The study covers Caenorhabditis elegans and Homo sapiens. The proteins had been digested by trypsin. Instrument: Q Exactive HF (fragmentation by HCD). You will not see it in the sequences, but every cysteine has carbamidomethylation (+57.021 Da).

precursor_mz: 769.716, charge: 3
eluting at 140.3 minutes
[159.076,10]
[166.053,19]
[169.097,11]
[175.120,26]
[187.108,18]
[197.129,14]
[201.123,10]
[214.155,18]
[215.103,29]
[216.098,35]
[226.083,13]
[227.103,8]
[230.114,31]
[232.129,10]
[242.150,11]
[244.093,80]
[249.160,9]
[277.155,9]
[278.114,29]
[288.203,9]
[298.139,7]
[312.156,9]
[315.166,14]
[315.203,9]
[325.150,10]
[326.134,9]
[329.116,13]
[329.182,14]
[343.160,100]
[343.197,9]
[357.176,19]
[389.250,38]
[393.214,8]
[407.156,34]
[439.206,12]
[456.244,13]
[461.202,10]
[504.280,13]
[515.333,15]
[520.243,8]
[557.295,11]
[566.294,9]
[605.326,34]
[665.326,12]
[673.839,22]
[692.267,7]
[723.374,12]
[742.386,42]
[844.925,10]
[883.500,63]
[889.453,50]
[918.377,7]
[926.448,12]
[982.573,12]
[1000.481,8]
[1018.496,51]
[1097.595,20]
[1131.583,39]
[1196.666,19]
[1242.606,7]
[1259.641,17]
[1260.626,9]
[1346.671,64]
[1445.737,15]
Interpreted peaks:
175.120,y1
288.203,y2
389.250,y3
504.280,y4
605.326,y5
742.386,y6
889.453,y7
1018.496,y8
1131.583,y9
566.294,y9++
1259.641,y10
1346.671,y11
673.839,y11++
1445.737,y12
723.374,y12++
844.925,y14++
926.448,y15++
215.103,b2
343.160,b3
456.244,b4
1000.481,y8-H2O
557.295,y9-H2O++
1242.606,y10-NH3
665.326,y11-NH3++
325.150,b3-H2O
326.134,b3-NH3
187.108,a2
315.166,a3
214.155,int QL-CO
216.098,int SQ
242.150,int QL
244.093,int DQ
249.160,int LY-CO
277.155,int LY
278.114,int YN
329.182,int SQL
357.176,int DQL
407.156,int YNE
520.243,int DQLY
Best candidate: VDQLYNEVSQLEFHTDTLR
Estimated probability: 99%
Other possibilities: n/a
Modifications: none
Molecular formula: C101H155N27O35
Intensity explained: 73%
Bond coverage: 16 of 18
Residues whose order the peaks leave open: V1-D2, N6-E7
Probable co-eluting peptide: TGAIVDVPVGDGLLGR [z=2] - b2 159.076, b3 230.114, b4 343.197, y5 515.333, y9 883.500, y10 982.573, y11 1097.595, y12 1196.666